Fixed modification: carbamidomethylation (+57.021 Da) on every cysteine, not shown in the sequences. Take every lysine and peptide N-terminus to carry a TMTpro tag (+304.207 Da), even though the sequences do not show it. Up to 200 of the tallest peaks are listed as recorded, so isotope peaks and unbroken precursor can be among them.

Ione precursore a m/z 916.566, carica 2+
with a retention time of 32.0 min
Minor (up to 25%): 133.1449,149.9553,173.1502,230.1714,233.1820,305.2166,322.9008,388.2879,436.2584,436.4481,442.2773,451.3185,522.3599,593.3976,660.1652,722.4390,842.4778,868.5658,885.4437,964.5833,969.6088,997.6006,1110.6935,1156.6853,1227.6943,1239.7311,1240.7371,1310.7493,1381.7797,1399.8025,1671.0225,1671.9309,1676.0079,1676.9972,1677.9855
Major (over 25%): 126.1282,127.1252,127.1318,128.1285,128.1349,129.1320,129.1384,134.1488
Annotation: 126.1282 [reporter ion], 127.1252 [reporter ion], 127.1318 [reporter ion], 128.1285 [reporter ion], 128.1349 [reporter ion], 129.1320 [reporter ion], 129.1384 [reporter ion], 133.1449 [reporter ion], 134.1488 [reporter ion], 305.2166 [whole tag], 436.2584 [b1], 451.3185 [y1], 522.3599 [y2], 593.3976 [y3], 722.4390 [y4], 868.5658 [b2], 964.5833 [y6], 969.6088 [a3], 997.6006 [b3], 1110.6935 [b4], 1239.7311 [b5], 1240.7371 [b5 iso1], 1310.7493 [b6], 1381.7797 [b7]
Best hit: MKELEAAK
Probability correct: 99%
Monoisotopic mass: 1831.1059 Da; From protein: Protein kinase C and casein kinase substrate in neurons protein 1 (Pacsin1, Q61644); Protein positions: 147-154; Species: Mus musculus

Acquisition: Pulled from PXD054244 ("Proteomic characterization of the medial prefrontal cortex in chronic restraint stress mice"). The sample derives from Mus musculus. Experimental condition: material: medial prefrontal cortex. Protease for the digest: trypsin. MS used: Orbitrap Fusion Lumos.